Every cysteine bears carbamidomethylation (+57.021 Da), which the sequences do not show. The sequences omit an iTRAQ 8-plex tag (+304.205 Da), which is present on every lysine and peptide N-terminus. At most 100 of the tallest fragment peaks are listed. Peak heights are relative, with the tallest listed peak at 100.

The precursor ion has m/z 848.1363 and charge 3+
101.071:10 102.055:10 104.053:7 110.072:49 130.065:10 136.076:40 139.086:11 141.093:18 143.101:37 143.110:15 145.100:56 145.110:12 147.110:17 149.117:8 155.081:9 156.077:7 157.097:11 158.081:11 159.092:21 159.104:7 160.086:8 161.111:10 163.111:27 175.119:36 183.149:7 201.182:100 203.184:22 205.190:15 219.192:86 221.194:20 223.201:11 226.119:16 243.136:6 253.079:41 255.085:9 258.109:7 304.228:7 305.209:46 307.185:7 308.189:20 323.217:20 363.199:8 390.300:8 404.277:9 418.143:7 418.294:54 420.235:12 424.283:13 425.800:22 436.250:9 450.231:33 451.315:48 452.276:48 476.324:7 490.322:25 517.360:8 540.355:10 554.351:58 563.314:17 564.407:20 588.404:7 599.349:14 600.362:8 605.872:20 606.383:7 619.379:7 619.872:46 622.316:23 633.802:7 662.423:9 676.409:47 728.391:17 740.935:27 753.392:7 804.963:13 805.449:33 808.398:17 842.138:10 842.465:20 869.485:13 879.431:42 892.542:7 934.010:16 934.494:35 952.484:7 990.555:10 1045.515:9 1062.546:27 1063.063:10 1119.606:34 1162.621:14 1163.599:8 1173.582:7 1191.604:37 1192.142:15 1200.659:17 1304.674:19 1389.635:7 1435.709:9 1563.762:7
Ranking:
#1 LKEQMLEQEELISSTR (0.99)
Modified residues: only the fixed ones
Theoretical neutral mass: 2541.3934 Da
Backbone bonds with an ion: 14 of 15
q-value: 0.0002
Protein match: Kinesin-like protein (C7M84_001927, A0A423TSE4)
Residues: 448-463
Taxon: Penaeus vannamei
Observed mass: 2541.387 Da
Peaks accounted for:
* 175.119 = y1
* 363.199 = y3
* 450.231 = y4
* 563.314 = y5
* 676.409 = y6
* 805.449 = y7
* 934.494 = y8
* 1062.546 = y9
* 1191.604 = y10
* 1304.674 = y11
* 1435.709 = y12
* 1563.762 = y13
* 1063.063 = y15 2+
* 418.294 = b1
* 425.800 = b2 2+
* 490.322 = b3 2+
* 554.351 = b4 2+
* 619.872 = b5 2+
* 740.935 = b7 2+
* 804.963 = b8 2+
* 869.485 = b9 2+
* 934.010 = b10 2+
* 990.555 = b11 2+
* 1045.515 = y9-NH3
* 1173.582 = y10-H2O
* 390.300 = a1
* 842.138 = p-H2O 3+
* 842.465 = p-NH3 3+
* 101.071 = imm(Q)
* 102.055 = imm(E)
* 104.053 = imm(M)

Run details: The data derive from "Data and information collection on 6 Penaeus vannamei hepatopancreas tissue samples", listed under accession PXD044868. Taxon: Penaeus vannamei. The sample: material: hepatopancreas; treatment: white spot syndrome virus infection; time: 12 h post infection. enzyme=trypsin. The measurements were made on Q Exactive HF.